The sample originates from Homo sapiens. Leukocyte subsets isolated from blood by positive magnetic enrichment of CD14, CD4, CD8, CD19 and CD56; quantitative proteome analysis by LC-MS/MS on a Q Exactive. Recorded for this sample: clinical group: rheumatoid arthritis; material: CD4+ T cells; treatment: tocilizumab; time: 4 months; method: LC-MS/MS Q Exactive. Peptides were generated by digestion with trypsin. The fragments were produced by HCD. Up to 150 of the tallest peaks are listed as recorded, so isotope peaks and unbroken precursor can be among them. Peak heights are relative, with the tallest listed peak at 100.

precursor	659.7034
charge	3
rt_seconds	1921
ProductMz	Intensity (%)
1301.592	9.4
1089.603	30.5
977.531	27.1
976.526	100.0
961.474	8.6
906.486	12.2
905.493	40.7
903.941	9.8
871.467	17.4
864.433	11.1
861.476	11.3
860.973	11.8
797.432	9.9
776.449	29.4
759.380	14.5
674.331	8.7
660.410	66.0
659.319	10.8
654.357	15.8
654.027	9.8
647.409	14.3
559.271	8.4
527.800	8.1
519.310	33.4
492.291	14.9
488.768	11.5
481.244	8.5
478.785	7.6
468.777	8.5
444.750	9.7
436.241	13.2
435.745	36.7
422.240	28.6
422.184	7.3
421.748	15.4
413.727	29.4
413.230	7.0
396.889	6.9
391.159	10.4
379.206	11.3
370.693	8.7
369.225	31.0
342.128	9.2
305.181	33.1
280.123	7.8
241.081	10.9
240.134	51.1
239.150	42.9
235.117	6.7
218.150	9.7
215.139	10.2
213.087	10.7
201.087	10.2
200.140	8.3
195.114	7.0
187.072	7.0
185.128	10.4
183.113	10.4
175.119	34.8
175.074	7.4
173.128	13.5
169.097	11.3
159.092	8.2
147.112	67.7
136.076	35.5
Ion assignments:
147.112 → y1 +K
218.150 → y2 +A
305.181 → y3 +S
519.310 → y5 +TI
647.409 → y6 +K
776.449 → y7 +E
905.493 → y8 +E
976.526 → y9 +A
488.768 → y9(2+)
1089.603 → y10 +L
860.973 → y15(2+)
444.750 → b7(2+)
200.140 → y2-H2O
239.150 → b2-H2O
240.134 → b2-NH3
379.206 → b6-H2O(2+)
871.467 → b7-NH3
435.745 → b7-H2O(2+)
492.291 → b8-H2O(2+)
527.800 → b9-H2O(2+)
654.027 → p-NH3(3+)
185.128 → int LA
201.087 → int AE
215.139 → int TI
391.159 → int FDQ
654.357 → p-NH3(3+)+i
861.476 → y15(2+)+i
977.531 → y9+i
Best hit: QKKFDQLLAEEKTISAK [very high, 99%]
Mods: none; Elemental formula: C88H149N23O28; Calculated mass: 1976.0942 Da; Bonds covered: 10 of 16; Protein match: Myosin-9 (MYH9, P35579); Protein positions: 1443-1459; Organism: Homo sapiens; Order not fixed by the main ion series: Q1-K2, K3-L7, T13-I14